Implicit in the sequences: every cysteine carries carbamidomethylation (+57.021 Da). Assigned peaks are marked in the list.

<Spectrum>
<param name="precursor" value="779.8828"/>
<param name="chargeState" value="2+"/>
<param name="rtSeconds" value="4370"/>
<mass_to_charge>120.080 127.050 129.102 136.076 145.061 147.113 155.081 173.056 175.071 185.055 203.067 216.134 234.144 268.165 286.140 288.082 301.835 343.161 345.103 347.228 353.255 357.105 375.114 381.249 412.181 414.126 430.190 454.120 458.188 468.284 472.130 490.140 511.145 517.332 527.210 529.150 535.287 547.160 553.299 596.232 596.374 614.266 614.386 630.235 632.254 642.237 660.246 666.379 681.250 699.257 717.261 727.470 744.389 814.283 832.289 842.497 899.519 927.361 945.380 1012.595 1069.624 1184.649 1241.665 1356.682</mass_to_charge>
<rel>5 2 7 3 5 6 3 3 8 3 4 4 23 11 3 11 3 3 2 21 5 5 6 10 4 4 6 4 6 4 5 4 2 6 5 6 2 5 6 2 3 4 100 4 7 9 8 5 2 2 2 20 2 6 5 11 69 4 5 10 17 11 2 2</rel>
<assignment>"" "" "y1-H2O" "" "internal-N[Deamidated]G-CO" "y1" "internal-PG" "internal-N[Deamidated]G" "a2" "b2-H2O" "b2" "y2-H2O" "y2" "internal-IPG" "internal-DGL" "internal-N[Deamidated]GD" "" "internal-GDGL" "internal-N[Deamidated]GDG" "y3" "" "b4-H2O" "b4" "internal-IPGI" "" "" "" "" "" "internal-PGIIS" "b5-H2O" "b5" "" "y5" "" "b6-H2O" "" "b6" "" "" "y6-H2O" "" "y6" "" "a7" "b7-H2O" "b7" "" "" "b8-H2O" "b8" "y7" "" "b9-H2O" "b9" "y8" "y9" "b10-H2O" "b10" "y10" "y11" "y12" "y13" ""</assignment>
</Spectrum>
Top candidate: DSN[Deamidated]GDGLGDIPGIISK [firm, 99%]
Chemical formula: C65H107N17O27 | Source protein: Alpha-glucosidase (SMACR_02134, A0A8S8ZR24) | Organism: Sordaria macrospora | Precursor neutral mass: 1557.751 Da

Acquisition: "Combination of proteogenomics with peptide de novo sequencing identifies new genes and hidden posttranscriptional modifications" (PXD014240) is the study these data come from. Species of origin: Sordaria macrospora. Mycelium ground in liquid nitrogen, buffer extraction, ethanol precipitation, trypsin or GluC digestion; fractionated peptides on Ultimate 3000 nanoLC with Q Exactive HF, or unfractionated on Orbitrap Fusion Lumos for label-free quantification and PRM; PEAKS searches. Peptides were generated by digestion with trypsin.